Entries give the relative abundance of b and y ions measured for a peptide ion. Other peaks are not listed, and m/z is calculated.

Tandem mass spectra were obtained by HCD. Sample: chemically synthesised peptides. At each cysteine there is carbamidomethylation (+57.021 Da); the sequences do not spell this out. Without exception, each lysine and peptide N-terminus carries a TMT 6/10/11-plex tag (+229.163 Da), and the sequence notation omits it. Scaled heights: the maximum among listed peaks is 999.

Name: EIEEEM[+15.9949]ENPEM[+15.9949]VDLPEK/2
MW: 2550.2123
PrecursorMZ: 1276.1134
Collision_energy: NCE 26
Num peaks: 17
359.213 60 b(1)
376.276 210 y(1)
472.297 80 b(2)
601.339 110 b(3)
602.371 999 y(3)
715.455 689 y(4)
730.382 100 b(4)
830.482 190 y(5)
859.425 130 b(5)
929.551 60 y(6)
1006.460 40 b(6)
1076.586 70 y(7)
1135.503 100 b(7)
1249.546 240 b(8)
1302.681 140 y(9)
1416.724 40 y(10)
1475.641 40 b(10)

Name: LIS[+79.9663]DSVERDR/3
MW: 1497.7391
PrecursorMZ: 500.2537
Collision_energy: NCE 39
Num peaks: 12
175.119 500 y(1)
223.627 180 y(3)²⁺
288.148 30 y(4)²⁺
290.146 110 y(2)
337.683 50 y(5)²⁺
343.254 240 b(1)
381.199 999 y(6)²⁺
438.712 20 y(7)²⁺
456.338 80 b(2)
575.290 20 y(4)
623.337 200 b(3)
761.390 20 y(6)

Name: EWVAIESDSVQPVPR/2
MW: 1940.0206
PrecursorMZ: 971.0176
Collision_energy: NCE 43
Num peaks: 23
175.119 120 y(1)
272.172 280 y(2)
359.213 999 b(1)
371.240 20 y(3)
468.293 220 y(4)
545.292 519 b(2)
596.352 30 y(5)
644.361 310 b(3)
695.420 30 y(6)
715.398 360 b(4)
782.452 380 y(7)
828.482 110 b(5)
897.479 20 y(8)
957.524 70 b(6)
984.511 70 y(9)
1044.556 10 b(7)
1113.553 40 y(10)
1159.583 40 b(8)
1226.638 30 y(11)
1246.615 30 b(9)
1297.675 80 y(12)
1396.743 30 y(13)
1582.822 10 y(14)

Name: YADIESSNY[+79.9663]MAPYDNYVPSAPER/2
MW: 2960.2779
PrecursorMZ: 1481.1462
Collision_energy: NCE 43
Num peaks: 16
175.119 220 y(1)
393.234 330 b(1)
401.214 150 y(3)
464.271 160 b(2)
472.251 90 y(4)
559.283 30 y(5)
579.298 999 b(3)
656.336 340 y(6)
692.382 150 b(4)
755.405 60 y(7)
821.424 180 b(5)
908.456 40 b(6)
918.468 40 y(8)
995.488 40 b(7)
1032.511 180 y(9)
1109.531 80 b(8)

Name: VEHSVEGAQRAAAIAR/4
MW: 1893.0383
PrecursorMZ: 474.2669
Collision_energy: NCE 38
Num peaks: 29
175.119 260 y(1)
246.156 50 y(2)
298.174 589 b(3)²⁺
329.239 170 b(1)
341.690 370 b(4)²⁺
359.240 50 y(3)
364.730 20 y(7)²⁺
391.224 20 b(5)²⁺
428.759 30 y(8)²⁺
430.277 220 y(4)
455.745 30 b(6)²⁺
458.281 999 b(2)
464.278 40 y(9)²⁺
479.595 20 y(14)³⁺
484.256 50 b(7)²⁺
488.930 10 b(12)³⁺
492.789 619 y(10)²⁺
501.314 110 y(5)
512.609 10 b(13)³⁺
519.775 10 b(8)²⁺
557.310 839 y(11)²⁺
572.352 150 y(6)
595.340 140 b(3)
606.844 410 y(12)²⁺
650.360 410 y(13)²⁺
682.372 40 b(4)
718.889 20 y(14)²⁺
768.410 20 b(13)²⁺
783.411 10 y(15)²⁺

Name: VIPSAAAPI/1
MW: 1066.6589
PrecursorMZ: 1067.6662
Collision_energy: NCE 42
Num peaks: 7
229.155 90 y(2)
329.239 999 b(1)
442.323 380 b(2)
539.375 10 b(3)
626.407 80 b(4)
697.445 70 b(5)
768.482 30 b(6)